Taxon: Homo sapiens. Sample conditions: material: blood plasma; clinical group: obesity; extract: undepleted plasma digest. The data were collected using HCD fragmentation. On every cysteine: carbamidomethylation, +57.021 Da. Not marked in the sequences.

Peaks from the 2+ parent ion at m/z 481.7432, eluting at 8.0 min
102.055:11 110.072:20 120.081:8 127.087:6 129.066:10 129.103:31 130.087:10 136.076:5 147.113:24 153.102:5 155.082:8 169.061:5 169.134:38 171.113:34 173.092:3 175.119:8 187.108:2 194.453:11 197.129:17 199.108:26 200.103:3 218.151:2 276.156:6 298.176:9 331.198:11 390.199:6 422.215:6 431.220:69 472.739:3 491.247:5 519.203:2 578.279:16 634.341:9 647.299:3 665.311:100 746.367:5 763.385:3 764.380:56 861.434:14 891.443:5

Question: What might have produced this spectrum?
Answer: TPVSSTNEK
Est. probability: 99%
Competing matches: none

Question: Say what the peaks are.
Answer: 147.113 [y1+]; 276.156 [y2+]; 390.199 [y3+]; 491.247 [y4+]; 578.279 [y5+]; 665.311 [y6+]; 764.380 [y7+]; 861.434 [y8+]; 431.220 [y8++]; 199.108 [b2+]; 298.176 [b3+]; 129.103 [y1-H2O+]; 130.087 [y1-NH3+]; 647.299 [y6-H2O+]; 746.367 [y7-H2O+]; 422.215 [y8-H2O++]; 171.113 [a2+]; 472.739 [prec-H2O++]; 169.134 [internal-PV-CO]; 187.108 [internal-VS]; 197.129 [internal-PV]; 102.055 [Imm-E]